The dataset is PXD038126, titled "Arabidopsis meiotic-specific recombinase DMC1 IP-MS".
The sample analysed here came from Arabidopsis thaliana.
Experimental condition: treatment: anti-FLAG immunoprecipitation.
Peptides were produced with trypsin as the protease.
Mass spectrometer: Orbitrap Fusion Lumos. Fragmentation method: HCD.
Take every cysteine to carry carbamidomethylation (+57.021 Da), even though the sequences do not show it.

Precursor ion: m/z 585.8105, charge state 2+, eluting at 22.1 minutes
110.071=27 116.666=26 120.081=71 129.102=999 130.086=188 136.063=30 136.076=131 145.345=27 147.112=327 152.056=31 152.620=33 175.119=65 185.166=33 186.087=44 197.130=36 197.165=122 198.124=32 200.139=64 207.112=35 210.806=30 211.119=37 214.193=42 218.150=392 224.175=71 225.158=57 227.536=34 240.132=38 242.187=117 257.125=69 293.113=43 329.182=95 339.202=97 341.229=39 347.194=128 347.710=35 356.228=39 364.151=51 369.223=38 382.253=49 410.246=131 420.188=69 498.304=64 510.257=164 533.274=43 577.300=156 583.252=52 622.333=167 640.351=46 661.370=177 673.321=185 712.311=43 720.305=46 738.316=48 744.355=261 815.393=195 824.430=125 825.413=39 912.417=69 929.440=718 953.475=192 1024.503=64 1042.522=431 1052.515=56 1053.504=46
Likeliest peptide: KLNAAYYEAK (prob. 0.99)
Calculated monoisotopic mass: 1169.6081 Da
Backbone bonds with an ion: 9 of 9
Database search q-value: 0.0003
Stretches of unproven order: none
Peak labels:
mz,ion
147.112,y1
218.150,y2
347.194,y3
510.257,y4
673.321,y5
744.355,y6
815.393,y7
929.440,y8
1042.522,y9
242.187,b2
356.228,b3
498.304,b5
661.370,b6
824.430,b7
953.475,b8
1024.503,b9
129.102,y1-H2O
130.086,y1-NH3
200.139,y2-H2O
329.182,y3-H2O
912.417,y8-NH3
224.175,b2-H2O
225.158,b2-NH3
339.202,b3-NH3
410.246,b4-NH3
214.193,a2
577.300,precursor-NH3++
186.087,internal NA
257.125,internal NAA
293.113,internal YE
364.151,internal YEA
420.188,internal NAAY
136.076,Imm-Y